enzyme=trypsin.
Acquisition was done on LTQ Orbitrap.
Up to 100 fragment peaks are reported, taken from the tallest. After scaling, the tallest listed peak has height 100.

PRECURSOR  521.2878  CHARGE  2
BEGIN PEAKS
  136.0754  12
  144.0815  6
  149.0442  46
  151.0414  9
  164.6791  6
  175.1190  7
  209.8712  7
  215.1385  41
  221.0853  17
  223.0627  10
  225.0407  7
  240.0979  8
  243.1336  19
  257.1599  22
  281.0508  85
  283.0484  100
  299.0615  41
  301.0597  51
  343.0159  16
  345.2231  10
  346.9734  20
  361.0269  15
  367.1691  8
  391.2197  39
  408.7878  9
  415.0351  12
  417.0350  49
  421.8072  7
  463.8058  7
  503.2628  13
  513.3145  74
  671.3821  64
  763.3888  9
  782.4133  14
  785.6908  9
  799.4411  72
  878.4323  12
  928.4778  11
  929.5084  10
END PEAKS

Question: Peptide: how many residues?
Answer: The peptide has 10 residues.

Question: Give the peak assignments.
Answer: 175.1190 y1 | 215.1385 a2 | 243.1336 b2 | 257.1599 y5++ | 345.2231 y3 | 391.2197 y8-H2O++ | 513.3145 y5 | 671.3821 y7 | 782.4133 y8-NH3 | 799.4411 y8 | 928.4778 y9

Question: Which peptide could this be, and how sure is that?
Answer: {"IEQGTPAGIR": "99%"}

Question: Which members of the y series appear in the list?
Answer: y1, y3, y5, y7, y8 and y9.

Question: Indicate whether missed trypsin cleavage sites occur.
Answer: No missed sites.

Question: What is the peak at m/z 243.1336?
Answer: The ion observed at m/z 243.1336 is b2. It represents the first 2 residues (IE), charge 1+.

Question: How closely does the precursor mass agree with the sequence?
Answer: A theoretical m/z of 521.2880 puts the error at -0.4 ppm.